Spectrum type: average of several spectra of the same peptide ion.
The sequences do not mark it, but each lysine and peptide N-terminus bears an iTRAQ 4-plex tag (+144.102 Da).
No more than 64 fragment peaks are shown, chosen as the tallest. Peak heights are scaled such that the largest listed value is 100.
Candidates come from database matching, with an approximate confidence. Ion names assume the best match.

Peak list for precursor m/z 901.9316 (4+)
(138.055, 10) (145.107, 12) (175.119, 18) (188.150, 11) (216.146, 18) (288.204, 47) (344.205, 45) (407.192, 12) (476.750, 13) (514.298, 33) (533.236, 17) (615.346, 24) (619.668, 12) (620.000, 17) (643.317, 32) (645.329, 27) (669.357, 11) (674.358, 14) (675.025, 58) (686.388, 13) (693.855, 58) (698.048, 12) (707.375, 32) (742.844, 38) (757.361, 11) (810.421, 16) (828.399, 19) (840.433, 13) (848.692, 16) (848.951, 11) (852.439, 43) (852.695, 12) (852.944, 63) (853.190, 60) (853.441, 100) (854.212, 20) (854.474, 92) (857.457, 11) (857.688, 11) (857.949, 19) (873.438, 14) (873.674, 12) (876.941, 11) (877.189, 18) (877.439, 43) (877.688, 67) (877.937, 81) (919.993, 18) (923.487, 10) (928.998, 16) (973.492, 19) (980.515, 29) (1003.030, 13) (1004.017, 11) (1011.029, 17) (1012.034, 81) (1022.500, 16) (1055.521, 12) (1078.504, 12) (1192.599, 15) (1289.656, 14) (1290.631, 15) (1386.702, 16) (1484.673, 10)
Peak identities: y1 = 175.119, y2 = 288.204, y4 = 514.298, y5 = 615.346, y6 = 686.388, y8 = 854.474, y10 = 1078.504, y14 = 1484.673, y14^2 = 742.844, b1 = 216.146, b2 = 344.205, b5 = 643.317, b6 = 757.361, b7 = 828.399, y6-NH3 = 669.357, y9-H3PO4 = 923.487, y10-H3PO4 = 980.515, y12-H3PO4 = 1192.599, y13-H3PO4 = 1289.656, y13-H3PO4^2 = 645.329, y14-H3PO4 = 1386.702, y14-H3PO4^2 = 693.855, b14-H3PO4^2 = 919.993, b16-H3PO4^2 = 1012.034, a1 = 188.150, precursor-H3PO4^4 = 877.439, internal-PPPD = 407.192, whole tag = 145.107, precursor-H3PO4^4 M+1 = 877.688, precursor-H3PO4^4 M+2 = 877.937
Putative peptide: AQPSDNAPEKGNKS(+79.97)PSPPPDGS(+79.97)PAATPEIR
Confidence in the match: tentative
Lower-ranked matches: AQPSDNAPEKGNKSPS(+79.97)PPPDGS(+79.97)PAATPEIR (tentative)
Localization is not certain.
Protein match: Myc box-dependent-interacting protein 1 (Bin1, O08539)

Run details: Source organism: Mus musculus. Fragmentation type: HCD.